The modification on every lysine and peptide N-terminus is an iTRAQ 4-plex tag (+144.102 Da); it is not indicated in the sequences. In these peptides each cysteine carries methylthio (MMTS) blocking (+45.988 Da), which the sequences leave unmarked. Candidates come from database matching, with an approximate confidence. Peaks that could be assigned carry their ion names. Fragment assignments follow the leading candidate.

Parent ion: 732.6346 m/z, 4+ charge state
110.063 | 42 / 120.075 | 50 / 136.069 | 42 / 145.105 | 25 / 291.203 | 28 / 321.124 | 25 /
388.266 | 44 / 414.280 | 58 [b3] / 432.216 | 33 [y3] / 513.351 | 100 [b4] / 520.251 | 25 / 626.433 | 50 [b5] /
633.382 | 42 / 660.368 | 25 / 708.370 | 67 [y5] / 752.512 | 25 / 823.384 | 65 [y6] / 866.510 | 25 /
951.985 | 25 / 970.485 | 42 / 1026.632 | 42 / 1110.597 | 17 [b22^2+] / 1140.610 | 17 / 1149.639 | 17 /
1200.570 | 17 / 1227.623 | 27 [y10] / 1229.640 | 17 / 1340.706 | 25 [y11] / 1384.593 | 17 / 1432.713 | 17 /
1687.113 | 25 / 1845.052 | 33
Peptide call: IGVVLSGGQAPGGHNVISGLFDYLQER
Confidence in the match: probable, 90%
Mods: only the fixed ones; Molecular formula: C128[13C]3H207N36[15N]O39; Calculated monoisotopic mass: 2926.5423 Da; Mass error: -11.3 ppm; Bonds covered: 8 of 26; Precursor neutral mass: 2926.509 Da

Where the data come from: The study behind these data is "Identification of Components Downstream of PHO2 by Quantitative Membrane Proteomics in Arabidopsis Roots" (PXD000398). The sample originates from Arabidopsis thaliana. Recorded for this sample: material: root; fraction: SCX fraction 48. Enzymatic digestion was performed using trypsin. MS/MS acquired on TripleTOF 5600.